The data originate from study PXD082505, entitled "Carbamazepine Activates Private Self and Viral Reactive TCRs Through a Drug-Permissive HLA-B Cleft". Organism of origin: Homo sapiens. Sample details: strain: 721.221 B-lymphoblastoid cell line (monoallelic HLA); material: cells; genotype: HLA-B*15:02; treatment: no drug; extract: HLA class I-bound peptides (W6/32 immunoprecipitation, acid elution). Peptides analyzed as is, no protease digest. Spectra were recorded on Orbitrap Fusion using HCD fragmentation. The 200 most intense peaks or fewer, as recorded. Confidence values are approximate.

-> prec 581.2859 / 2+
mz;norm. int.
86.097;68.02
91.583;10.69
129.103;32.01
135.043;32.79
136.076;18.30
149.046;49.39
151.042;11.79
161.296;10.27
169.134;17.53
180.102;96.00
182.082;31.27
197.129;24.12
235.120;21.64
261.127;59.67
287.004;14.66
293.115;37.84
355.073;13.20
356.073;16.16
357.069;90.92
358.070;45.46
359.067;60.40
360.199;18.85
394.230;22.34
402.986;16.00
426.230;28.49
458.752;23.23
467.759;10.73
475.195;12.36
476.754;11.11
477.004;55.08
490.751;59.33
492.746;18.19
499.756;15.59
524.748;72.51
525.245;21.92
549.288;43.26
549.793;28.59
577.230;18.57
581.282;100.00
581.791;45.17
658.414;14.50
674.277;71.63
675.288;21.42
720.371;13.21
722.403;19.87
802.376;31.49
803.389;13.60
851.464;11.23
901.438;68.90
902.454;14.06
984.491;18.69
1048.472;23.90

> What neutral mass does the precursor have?
It is 1160.557 Da, since (m/z − 1.00728) × 2 gives that value.

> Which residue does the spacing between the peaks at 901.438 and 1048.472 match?
The gap equals 147.034 and corresponds to methionine (M) with oxidation, which has a residue mass of 147.035.

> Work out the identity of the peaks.
182.082 y1 +Y, 577.230 y4 +HEE, 674.277 y5 +P, 802.376 y6 +K, 901.438 y7 +V, 1048.472 y8 +M(+15.99), 524.748 y8^2+, 261.127 b2 +IM(+15.99), 360.199 b3 +V, 722.403 b6 +KPH, 851.464 b7 +E, 426.230 b7^2+, 490.751 b8^2+ +E, 293.115 y2-H2O, 492.746 y8-CH4SO^2+, 197.129 b2-CH4SO, 549.288 prec-CH4SO^2+, 235.120 PH internal, 86.097 Imm-L/I, 136.076 Imm-Y, 525.245 y8^2+ isotope, 549.793 prec-CH4SO^2+ isotope

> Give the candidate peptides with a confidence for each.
{"IM(+15.99)VKPHEEY": "99%"}

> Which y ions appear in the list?
y1, y4, y5, y6, y7 and y8.

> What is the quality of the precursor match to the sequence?
Computed m/z 581.2841, giving +3.1 ppm error.

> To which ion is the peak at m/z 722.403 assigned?
At m/z 722.403 the ion is b6, which denotes the first 6 residues (IMVKPH), charge 1+.

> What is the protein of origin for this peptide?
H/ACA ribonucleoprotein complex subunit 2 (NHP2, Q9NX24), residues 127 to 135.